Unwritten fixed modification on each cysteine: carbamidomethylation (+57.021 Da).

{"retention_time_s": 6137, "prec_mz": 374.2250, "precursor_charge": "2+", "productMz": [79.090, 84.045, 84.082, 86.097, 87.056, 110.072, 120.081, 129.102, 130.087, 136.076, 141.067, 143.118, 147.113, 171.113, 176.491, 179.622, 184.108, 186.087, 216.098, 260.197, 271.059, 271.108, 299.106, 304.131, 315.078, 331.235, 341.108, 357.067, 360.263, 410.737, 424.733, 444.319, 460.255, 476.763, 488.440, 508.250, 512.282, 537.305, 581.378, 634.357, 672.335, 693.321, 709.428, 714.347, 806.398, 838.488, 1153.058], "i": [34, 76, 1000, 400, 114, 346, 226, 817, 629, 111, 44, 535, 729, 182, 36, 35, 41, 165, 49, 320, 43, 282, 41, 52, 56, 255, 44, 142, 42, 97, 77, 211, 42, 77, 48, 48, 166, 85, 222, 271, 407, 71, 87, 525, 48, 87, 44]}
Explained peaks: 84.082 (Imm-K-NH3) | 86.097 (Imm-L/I) | 129.102 (y1-H2O) | 130.087 (y1-NH3) | 147.113 (y1) | 260.197 (y2) | 304.131 (b3) | 331.235 (y3) | 444.319 (y4)
Potential peptides:
1. TMALALK [95%]
Elemental formula: C33H62N8O9S
Precursor mass error: -0.8 ppm
Backbone bonds with an ion: 4 of 6
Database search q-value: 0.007
Measured neutral mass: 746.435 Da

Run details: The sample: organism: Helicobacter pylori. Digestion of the proteins employed trypsin.